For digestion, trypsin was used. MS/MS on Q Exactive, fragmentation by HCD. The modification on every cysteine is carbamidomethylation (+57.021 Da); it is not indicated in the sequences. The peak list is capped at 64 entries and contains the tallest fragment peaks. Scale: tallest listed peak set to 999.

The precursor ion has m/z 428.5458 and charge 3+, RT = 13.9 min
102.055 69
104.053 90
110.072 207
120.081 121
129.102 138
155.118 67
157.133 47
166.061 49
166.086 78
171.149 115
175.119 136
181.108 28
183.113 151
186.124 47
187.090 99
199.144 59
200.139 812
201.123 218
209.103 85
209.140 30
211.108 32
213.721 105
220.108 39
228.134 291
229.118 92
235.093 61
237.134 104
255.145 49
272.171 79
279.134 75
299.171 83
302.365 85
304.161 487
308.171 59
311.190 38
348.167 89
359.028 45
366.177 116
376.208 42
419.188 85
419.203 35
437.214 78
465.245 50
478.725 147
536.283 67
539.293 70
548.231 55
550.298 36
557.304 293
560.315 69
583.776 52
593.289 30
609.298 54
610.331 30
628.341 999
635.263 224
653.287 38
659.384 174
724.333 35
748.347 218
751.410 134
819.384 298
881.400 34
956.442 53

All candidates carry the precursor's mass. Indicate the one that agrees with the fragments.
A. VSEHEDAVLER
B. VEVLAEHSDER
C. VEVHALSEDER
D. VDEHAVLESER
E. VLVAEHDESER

Answer: C

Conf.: 99%
Fragment assignments: y2 304.161 | y7 819.384 | y5 635.263 | y6 748.347 | a2 201.123 | immonium H 110.072 | y8 2+ 478.725 | y1 175.119 | EVH internal 366.177 | b2 229.118 | EVH-H2O internal 348.167 | y3 419.188 | EVHA internal 437.214 | immonium E 102.055 | b5 536.283 | VHA internal 308.171 | y4 548.231 | y8 956.442 | y10-H2O 2+ 583.776 | b4 465.245 | b2-H2O 211.108